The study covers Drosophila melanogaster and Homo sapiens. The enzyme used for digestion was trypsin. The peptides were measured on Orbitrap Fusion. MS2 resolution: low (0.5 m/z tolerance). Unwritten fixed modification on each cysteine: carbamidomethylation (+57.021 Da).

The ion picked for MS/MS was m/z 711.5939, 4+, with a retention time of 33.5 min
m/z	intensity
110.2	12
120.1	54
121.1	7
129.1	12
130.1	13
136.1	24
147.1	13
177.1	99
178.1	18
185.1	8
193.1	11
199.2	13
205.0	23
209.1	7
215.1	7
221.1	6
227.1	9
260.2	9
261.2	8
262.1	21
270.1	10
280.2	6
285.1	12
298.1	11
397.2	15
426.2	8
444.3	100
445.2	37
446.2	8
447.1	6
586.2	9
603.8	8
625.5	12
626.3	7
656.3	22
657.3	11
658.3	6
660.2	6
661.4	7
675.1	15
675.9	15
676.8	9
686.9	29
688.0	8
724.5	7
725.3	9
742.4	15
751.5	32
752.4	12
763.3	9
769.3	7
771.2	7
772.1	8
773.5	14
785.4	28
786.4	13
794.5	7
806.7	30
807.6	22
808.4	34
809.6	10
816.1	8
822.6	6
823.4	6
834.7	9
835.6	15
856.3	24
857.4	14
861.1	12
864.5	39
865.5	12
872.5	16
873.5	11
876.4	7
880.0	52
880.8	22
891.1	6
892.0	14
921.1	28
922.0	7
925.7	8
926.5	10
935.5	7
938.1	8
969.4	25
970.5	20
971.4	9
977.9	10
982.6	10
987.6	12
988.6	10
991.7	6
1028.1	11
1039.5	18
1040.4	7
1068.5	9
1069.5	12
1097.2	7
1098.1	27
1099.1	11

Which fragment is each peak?
ion	m/z
y_1	147.1
y_11^2	686.9
y_12^2	751.5
y_13^2	808.4
y_14^2	864.5
y_15^2	921.1
y_16^2	977.9
y_17^2	1028.1
y_1-18	129.1
y_1-17	130.1
b_2-18	298.1
b_6-18	771.2
immonium H	110.2

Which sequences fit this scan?
EWTDQETLLLLEGLEMHKDDWNK (confidence 99%)

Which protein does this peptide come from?
Brahma associated protein 155 kDa (mor, Q9VF03, Drosophila melanogaster), residues 654 to 676.

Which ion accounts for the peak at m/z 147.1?
m/z 147.1 = y_1; the last residue (K), charge 1+.

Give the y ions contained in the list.
y1, y11, y12, y13, y14, y15, y16 and y17.